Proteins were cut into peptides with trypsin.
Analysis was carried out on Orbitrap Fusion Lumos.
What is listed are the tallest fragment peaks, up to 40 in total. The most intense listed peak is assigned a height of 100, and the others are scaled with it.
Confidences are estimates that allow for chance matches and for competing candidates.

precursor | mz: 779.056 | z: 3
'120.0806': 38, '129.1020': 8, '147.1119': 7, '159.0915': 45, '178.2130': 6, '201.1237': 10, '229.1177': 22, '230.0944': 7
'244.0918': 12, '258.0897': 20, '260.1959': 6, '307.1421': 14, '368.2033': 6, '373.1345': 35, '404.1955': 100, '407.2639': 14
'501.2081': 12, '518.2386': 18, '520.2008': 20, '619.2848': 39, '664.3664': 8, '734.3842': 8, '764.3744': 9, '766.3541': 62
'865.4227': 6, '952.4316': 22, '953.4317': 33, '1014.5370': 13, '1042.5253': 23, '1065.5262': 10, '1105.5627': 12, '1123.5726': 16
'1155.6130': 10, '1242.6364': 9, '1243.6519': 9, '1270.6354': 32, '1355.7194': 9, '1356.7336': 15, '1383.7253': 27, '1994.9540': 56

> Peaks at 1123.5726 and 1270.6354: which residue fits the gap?
Between the peaks lies a gap of 147.0628, matching phenylalanine (F), for which the residue mass is 147.0684.

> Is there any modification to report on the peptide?
Yes, it has carbamidomethylation on C18.

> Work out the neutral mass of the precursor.
2334.146 Da [(m/z − 1.00728) × 3].

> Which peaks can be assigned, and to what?
147.1119 y1 +K, 307.1421 y2 +C(+57.02), 404.1955 y3 +P, 518.2386 y4 +N, 619.2848 y5 +T, 766.3541 y6 +F, 952.4316 y7 +W, 1065.5262 y8 +L, 229.1177 b2 +LD, 1123.5726 b10, 1270.6354 b11 +F, 1383.7253 b12 +L, 129.1020 y1-H2O, 501.2081 y4-NH3, 1105.5627 b10-H2O, 201.1237 a2, 230.0944 internal PC(+57.02)-CO, 258.0897 internal PC(+57.02), 368.2033 internal PNR, 120.0806 F immonium, 159.0915 W immonium

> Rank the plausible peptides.
LDLPNRPETSFLWFTNPC(+57.02)K (99%)

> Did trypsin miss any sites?
No, none.

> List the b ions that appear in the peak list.
b2, b10, b11 and b12.

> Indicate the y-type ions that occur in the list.
y1, y2, y3, y4, y5, y6, y7 and y8.

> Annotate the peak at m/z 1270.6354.
The identity of the m/z 1270.6354 peak is b11: the first 11 residues (LDLPNRPETSF), charge 1+.